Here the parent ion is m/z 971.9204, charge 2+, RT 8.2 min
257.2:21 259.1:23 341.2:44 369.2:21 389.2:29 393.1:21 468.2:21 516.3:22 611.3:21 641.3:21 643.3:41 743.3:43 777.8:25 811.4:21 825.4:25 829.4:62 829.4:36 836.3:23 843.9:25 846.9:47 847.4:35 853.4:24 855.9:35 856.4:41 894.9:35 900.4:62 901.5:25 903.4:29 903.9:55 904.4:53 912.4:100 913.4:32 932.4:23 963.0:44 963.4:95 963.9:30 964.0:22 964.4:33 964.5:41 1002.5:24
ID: EEQQNNQATAGEHDASIT
Confidence: fairly confident
Modified residues: none; Elemental formula: C76H119N25O35; Theoretical neutral mass: 1941.8300 Da; Share of listed intensity explained: 37%; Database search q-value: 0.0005; Source protein: Serine/threonine-protein kinase YPK1 (YPK1, P12688); Protein positions: 31-48; Species: Saccharomyces cerevisiae; Neutral mass: 1941.826 Da; Order not shown by the fragments: Q3-N6, Q7-T9, G11-E12, H13-S16
Assigned peaks:
- y6, 643.3
- y8, 829.4
- y9, 900.4
- b2, 259.1
- b6, 743.3
- b16 2+, 855.9
- b17 2+, 912.4
- y8-H2O, 811.4
- b3-H2O, 369.2
- b5-H2O, 611.3
- b7-H2O, 853.4
- precursor-H2O 2+, 963.0
- y9 M+1, 901.5

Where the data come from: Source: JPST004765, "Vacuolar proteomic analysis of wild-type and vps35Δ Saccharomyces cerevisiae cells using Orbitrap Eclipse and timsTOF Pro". This one is from Saccharomyces cerevisiae. Recorded for this sample: strain: BY4741; material: isolated vacuoles; genotype: vps35 deletion; time: stationary phase. Digestion enzyme: trypsin. MS2 resolution: low (0.5 m/z tolerance).